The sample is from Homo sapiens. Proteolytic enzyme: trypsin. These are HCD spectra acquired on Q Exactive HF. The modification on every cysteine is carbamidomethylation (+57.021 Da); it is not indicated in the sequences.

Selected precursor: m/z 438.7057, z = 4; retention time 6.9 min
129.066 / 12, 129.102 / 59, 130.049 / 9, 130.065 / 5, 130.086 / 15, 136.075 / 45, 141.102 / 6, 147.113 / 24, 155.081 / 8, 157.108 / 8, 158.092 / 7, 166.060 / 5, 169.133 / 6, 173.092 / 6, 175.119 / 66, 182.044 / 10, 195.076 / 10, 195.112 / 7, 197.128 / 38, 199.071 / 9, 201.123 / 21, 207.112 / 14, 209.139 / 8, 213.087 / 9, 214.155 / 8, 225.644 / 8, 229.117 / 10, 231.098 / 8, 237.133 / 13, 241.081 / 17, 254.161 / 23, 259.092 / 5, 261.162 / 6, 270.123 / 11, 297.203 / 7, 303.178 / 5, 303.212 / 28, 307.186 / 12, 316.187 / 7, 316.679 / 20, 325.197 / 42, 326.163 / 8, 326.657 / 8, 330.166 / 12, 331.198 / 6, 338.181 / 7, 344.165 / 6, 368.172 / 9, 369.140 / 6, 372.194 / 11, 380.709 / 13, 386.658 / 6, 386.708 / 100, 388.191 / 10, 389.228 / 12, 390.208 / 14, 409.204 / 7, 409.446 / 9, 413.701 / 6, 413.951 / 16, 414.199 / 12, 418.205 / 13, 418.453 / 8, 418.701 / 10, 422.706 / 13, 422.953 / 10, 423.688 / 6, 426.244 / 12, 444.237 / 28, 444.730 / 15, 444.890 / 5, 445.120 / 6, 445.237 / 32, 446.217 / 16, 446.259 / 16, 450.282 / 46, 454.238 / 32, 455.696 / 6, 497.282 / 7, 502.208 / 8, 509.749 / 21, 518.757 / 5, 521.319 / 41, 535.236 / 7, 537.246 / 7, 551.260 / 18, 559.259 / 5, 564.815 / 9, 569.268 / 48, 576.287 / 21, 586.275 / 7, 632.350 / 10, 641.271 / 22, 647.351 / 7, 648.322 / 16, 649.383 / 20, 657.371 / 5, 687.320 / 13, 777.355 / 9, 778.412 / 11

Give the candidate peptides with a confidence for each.
RPAEDM[Oxidation]EEEQAFKR
P(correct): 99%

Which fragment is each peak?
175.119 = y1 | 569.268 = b5 | 450.282 = y3 | 325.197 = b3 | 521.319 = y4 | 454.238 = b4 | 445.237 = y7-H2O^2+ | 303.212 = y2 | 254.161 = b2 | 641.271 = y10-NH3^2+ | 509.749 = y8-H2O^2+ | 316.679 = y5-NH3^2+ | 649.383 = y5 | 551.260 = b5-H2O | 380.709 = y6-H2O^2+ | 422.706 = parent-CH4SO^4+ | 237.133 = b2-NH3 | 426.244 = a4 | 307.186 = b3-H2O | 778.412 = y6 | 422.953 = parent-CH4SO^4+ 13C | 632.350 = y5-NH3 | 225.644 = y3^2+ | 157.108 = y1-H2O | 158.092 = y1-NH3 | 297.203 = a3 | 261.162 = y4^2+ | 518.757 = y8^2+

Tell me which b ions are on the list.
b2, b3, b4 and b5.

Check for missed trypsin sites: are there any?
1, on the C-terminal side of K13.

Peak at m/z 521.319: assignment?
The annotation at m/z 521.319 is y4, which stands for the last 4 residues (AFKR), charge 1+.

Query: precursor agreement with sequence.
Calculated m/z: 438.7059; error: -0.4 ppm.